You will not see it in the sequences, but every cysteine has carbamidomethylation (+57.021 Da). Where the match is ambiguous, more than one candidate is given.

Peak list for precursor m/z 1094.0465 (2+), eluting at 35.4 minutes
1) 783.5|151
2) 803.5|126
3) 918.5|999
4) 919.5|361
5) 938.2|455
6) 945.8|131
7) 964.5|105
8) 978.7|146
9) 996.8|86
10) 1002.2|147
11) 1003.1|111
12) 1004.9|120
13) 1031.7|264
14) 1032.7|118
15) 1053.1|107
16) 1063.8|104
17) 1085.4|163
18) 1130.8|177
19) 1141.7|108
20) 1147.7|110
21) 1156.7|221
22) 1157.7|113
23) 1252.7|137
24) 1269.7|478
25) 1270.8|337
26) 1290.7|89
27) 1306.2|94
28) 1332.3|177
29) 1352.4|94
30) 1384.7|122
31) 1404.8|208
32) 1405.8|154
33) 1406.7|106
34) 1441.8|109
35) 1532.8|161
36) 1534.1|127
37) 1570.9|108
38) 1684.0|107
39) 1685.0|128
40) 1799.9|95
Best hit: AILEDIQNCVLDGELDEIK
Match confidence: 0.99
Other possibilities: none found
PTMs: only the fixed ones
Formula: C93H155N23O35S
Calculated monoisotopic mass: 2186.0777 Da
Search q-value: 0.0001
Precursor neutral mass: 2186.078 Da
Marked peaks:
803.5: y7+
918.5: y8+ +D
1031.7: y9+ +L
1130.8: y10+ +V
1290.7: y11+ +C
1404.8: y12+ +N
1532.8: y13+ +Q
1002.2: y17++
783.5: b7+
1156.7: b10+ +NCV
1269.7: b11+ +L
1384.7: b12+ +D
1441.8: b13+ +G
1570.9: b14+ +E
1684.0: b15+ +L
1252.7: b11-NH3+
1085.4: parent-H2O++
919.5: y8+ isotope
1032.7: y9+ isotope
1157.7: b10+ isotope
1270.8: b11+ isotope
1405.8: y12+ isotope
1685.0: b15+ isotope

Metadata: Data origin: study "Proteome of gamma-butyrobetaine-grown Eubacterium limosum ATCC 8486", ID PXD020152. organism=Eubacterium limosum. Conditions of this sample: strain: ATCC 8486; genome: CP019962.1; material: cells; treatment: gamma-butyrobetaine as growth substrate; dose: 50 mM; medium: defined anaerobic low salt medium. Proteins were cut into peptides with trypsin. The data come from Orbitrap Fusion. Fragments were measured at unit resolution, so match them within 0.5 m/z.